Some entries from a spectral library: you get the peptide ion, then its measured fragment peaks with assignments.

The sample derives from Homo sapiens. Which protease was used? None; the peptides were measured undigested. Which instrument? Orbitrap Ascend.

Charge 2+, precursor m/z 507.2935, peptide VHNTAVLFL
110.0715 38 imm(H)
116.0709 24
120.0809 999 imm(F)
129.1026 17
132.1021 103 y1
133.0324 17
133.0862 22
135.0341 25
136.0761 28
150.0588 58
155.0708 15
155.1181 14
157.0972 18
166.0864 133
173.1288 226
183.1134 27
185.0924 24
187.1081 34
197.1290 14
201.1237 78
203.1391 15
213.0878 16
219.1137 17
219.1346 51
229.1190 14
233.1652 97
235.0756 24
237.0908 104
237.1348 51 b2
245.1866 18
252.1100 33 int(HN)
261.1606 25 y2-18
265.1557 14
279.1707 353 y2
287.1344 15 int(NTA)
313.1533 14
322.1878 33
351.1783 37 b3
358.1430 18
386.2034 19 int(NTAV)
400.2251 15
424.1914 16 int(HNTA)
427.1656 28
434.1784 16
445.1762 14
452.2264 51 b4
461.2302 14
461.7344 19
477.2500 14
479.2407 15
485.2770 17
489.1715 20
495.2659 26 a5
505.2535 43 b5-18
521.2753 21
521.7667 20
523.2632 211 b5
527.7704 18
534.2681 68
540.2512 20
558.2610 24
570.2895 17
584.3102 14
594.3364 33 a6
604.3099 33
613.3323 23
613.8325 43
619.3566 40
622.3318 557 b6
636.3472 100
647.3529 116
671.3494 25
672.4288 17
683.3547 30
690.3885 22
699.4098 34
702.3953 24
707.4189 61 a7
717.4065 55 b7-18
718.3895 68 b7-17
735.4157 664 b7
741.4109 20
760.4416 82
769.4029 32
778.4484 24
783.4142 45
811.4482 83
812.4492 389
829.4579 35
847.4760 55
852.3749 21
864.4725 29 b8-18
866.4523 23
870.5204 27
882.4871 167 b8
898.5190 30
1069.5310 170
1123.5441 31
1140.5635 486
1253.6462 81
Estimated probability: 99%

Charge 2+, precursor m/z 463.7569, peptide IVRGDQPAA
110.0713 21
129.1023 12
136.0618 26
141.1023 45 int(PA-28)
149.0449 13
161.0923 10 y2
169.0976 40 int(PA)
185.1649 15 a2
187.1080 45
225.0434 10
244.1292 12
258.1450 107 y3
281.0512 13
321.1901 12
326.6750 17 b6-17^2
327.1730 18
329.1570 16 int(RGD)
341.0184 26
343.0153 48
355.2036 11
359.0286 23
361.0273 33
361.2028 26
375.2035 18 b7-17^2
419.2332 18 b8^2
420.7273 26
428.2228 14 int(VRGD)
430.0893 46
445.1204 24
449.1894 21
541.3099 141 b5
554.3074 10
556.2827 62
558.3373 51
624.3464 40
625.3060 16
641.3741 20 a6
651.3588 14 b6-18
652.3416 26 b6-17
655.3891 12
669.3689 999 b6
683.0275 64
683.3544 17
695.3843 33
701.3959 33
712.4158 13
714.3526 24 y7
716.3691 41
719.0500 47
724.3724 20
738.4260 41 a7
740.4050 20
741.3782 22
743.3951 12
766.4202 166 b7
788.4301 16
792.4345 15
809.4617 37 a8
813.4218 100 y8
837.4607 30 b8
861.1650 105
907.4752 39
925.5444 134
Estimated probability: 99%

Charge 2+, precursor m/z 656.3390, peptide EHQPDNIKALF
110.0715 48 imm(H)
120.0809 73 imm(F)
129.1024 190
136.0761 32
155.1181 53
157.1338 88 int(AL-28)
166.0613 18
166.0866 64 y1
176.0821 36
185.1289 41 int(AL)
187.1084 19
197.1650 29
200.1397 25 int(KA)
221.1036 167
239.1143 39 a2
249.0985 499 b2-18
250.0823 50
266.1248 91 int(HQ)
267.1092 819 b2
279.1702 99 y2
313.2236 78 int(IKA)
327.1298 96 int(PDN)
349.1620 30
350.2086 17 y3
359.1464 17
360.1305 29
377.1569 351 b3-18
377.1865 19
378.1382 80 b3-17
395.1677 782 b3
410.1674 24
412.2197 69
426.3071 17 int(IKAL)
427.2679 19 int(NIKA)
438.1617 37
440.2145 144 int(PDNI)
452.7359 23
460.2926 18 y4-18
461.1682 39
464.2217 19
472.7317 18 b8-18^2
478.3026 168 y4
481.7383 32 b8^2
490.7329 30
495.2202 29
503.2610 31
515.2764 18
540.3516 25
551.2457 69
556.2814 18
559.8032 58
568.3141 100
569.3721 17
587.2316 42
589.2379 25 b5-18
591.3865 26 y5
621.3366 139
622.3232 26
638.8220 67
639.3465 249 int(PDNIKA)
703.2800 87 b6-18
705.4298 45 y6
721.2908 53 b6
724.4354 43
732.3683 39
749.3929 24
750.3786 100
752.4313 383
767.4062 26
771.3444 18
788.3688 44
799.3415 26
806.3802 39 a7
816.3654 219 b7-18
817.3572 105
820.4600 18 y7
833.3845 58
834.3763 362 b7
851.4006 102
863.4645 73
880.4930 73
899.4996 37 y8-18
900.4869 17 y8-17
917.5106 999 y8
927.4395 29
944.4587 42 b8-18
962.4731 53 b8
997.4898 155
998.4739 67
1015.4995 518 b9-18
1027.5583 248 y9-18
1028.5463 289 y9-17
1033.5067 356 b9
1045.5702 116 y9
1100.5870 114
1128.5797 229 b10-18
1146.5864 332 b10
1182.6274 70 y10
1293.6597 503
1311.6743 575 precursor
Estimated probability: 99%